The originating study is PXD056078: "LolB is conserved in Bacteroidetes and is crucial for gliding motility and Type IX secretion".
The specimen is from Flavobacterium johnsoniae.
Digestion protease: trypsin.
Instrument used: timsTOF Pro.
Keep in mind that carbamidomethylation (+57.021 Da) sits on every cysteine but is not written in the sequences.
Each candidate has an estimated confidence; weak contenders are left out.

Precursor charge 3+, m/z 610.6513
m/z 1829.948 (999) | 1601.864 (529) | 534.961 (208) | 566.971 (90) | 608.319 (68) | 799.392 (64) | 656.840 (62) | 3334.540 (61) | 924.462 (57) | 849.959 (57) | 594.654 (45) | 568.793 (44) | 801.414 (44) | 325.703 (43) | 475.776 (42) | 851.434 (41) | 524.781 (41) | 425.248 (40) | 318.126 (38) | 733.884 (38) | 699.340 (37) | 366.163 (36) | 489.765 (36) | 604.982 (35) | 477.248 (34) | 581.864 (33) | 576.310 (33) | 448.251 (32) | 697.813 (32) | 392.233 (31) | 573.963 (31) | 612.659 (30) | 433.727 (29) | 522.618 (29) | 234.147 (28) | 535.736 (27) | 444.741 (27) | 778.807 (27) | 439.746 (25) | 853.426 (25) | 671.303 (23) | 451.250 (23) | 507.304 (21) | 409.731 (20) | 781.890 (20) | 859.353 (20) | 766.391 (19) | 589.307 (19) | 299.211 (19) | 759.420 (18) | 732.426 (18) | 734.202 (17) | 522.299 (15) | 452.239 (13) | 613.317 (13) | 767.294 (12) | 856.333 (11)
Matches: {"MPHIGKIEASSASSVTSK": "90%"}
Modifications: none | Chemical formula: C77H132N22O27S | Matched intensity: 58% | Observed mass: 1828.932 Da | Order not fixed by the main ion series: I4-E8, S11-A12, S13-T16, S17-K18
Labelled peaks: 234.147 [y(2)], 366.163 [b(3)], 444.741 [b(8)-H2O++], 566.971 [y(17)+++], 604.982 [precursor-NH3+++], 608.319 [y(6)], 759.420 [b(7)-H2O], 766.391 [y(8)], 801.414 [y(16)++], 849.959 [y(17)++], 853.426 [y(9)], 924.462 [y(10)], 1601.864 [y(16)], 1829.948 [precursor]